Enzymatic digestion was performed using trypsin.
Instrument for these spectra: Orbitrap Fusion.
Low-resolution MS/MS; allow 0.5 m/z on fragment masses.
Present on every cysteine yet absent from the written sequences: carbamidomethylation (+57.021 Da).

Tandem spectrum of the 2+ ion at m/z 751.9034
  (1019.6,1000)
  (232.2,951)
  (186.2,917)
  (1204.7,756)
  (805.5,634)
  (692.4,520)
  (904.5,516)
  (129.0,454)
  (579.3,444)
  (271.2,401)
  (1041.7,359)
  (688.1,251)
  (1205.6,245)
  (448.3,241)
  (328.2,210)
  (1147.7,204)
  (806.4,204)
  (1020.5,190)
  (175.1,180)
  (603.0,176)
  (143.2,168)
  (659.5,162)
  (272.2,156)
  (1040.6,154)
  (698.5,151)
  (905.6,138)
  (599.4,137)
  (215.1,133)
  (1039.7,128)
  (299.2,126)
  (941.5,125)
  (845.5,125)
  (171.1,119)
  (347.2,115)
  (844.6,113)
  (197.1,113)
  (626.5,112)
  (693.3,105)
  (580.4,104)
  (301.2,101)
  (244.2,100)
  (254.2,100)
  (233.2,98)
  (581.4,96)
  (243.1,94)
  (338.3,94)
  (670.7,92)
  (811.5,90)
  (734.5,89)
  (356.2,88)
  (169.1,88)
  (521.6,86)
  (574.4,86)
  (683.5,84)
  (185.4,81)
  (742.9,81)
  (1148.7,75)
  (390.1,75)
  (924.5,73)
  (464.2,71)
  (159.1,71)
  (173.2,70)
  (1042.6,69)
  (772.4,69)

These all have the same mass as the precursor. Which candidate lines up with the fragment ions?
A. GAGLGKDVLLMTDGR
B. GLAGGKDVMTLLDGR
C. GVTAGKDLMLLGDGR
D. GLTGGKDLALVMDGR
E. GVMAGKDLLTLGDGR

A, namely GAGLGKDVLLMTDGR. The b and y ion matches total 23 for A, 16 for B, 4 for C, 7 for D and 7 for E.

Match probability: 99%
Peak labels: b2 at 129.0, y1 at 175.1, b3 at 186.2, y2 at 232.2, a4 at 271.2, b4 at 299.2, a5 at 328.2, y3 at 347.2, b5 at 356.2, y4 at 448.3, y10^2+ at 574.4, y5 at 579.3, y5 isotope at 580.4, b7 at 599.4, y11^2+ at 603.0, y12^2+ at 659.5, y13^2+ at 688.1, y6 at 692.4, y6 isotope at 693.3, b8 at 698.5, precursor-18^2+ at 742.9, y7 at 805.5, y7 isotope at 806.4, b9 at 811.5, y8 at 904.5, y8 isotope at 905.6, b10 at 924.5, y9 at 1019.6, y9 isotope at 1020.5, y10 at 1147.7, y10 isotope at 1148.7, y11 at 1204.7, y11 isotope at 1205.6